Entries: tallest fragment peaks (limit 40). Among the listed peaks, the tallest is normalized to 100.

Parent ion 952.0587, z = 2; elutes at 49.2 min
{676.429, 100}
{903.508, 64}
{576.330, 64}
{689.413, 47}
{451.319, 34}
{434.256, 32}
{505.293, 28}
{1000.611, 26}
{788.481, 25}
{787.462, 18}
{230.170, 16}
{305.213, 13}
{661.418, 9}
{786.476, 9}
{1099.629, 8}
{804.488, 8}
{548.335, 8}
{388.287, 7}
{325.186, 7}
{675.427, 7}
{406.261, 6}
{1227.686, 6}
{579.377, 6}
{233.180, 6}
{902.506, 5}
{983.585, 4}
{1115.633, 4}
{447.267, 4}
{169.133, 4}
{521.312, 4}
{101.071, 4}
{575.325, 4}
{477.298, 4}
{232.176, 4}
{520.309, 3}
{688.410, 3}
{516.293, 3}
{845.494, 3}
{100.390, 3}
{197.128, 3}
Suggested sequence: (tmtpro)-EAAIVDPVQPQK(tmtpro) (very strong, 99%)
Explained intensity: 89%; Bonds covered: 10 of 11; From protein: Hydroxyacylglutathione hydrolase, mitochondrial (HAGH, Q16775); Position in protein: 72-83; Neutral mass: 1902.103 Da
Ion assignments: 101.07 Imm-Q, 169.13 int. PV-CO, 197.13 int. PV, 305.21 tag ion, 325.19 int. PVQ, 406.26 a1+, 434.26 b1+, 451.32 y1+, 477.30 a2+, 505.29 b2+, 548.34 a3+, 576.33 b3+, 579.38 y2+, 661.42 a4+, 676.43 y3+, 689.41 b4+, 786.48 y4-H2O+, 787.46 y4-NH3+, 788.48 b5+, 804.49 y4+, 903.51 b6+, 983.59 y6-NH3+, 1000.61 y6+, 1099.63 b8+, 1115.63 y7+, 1227.69 b9+

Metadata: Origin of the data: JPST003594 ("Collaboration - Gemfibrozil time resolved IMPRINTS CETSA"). The sample under study is from Homo sapiens. The sample: strain: PC3; fraction: 7. Peptides were generated by digestion with trypsin. The mass spectrometer used was Q Exactive, with HCD as the fragmentation method.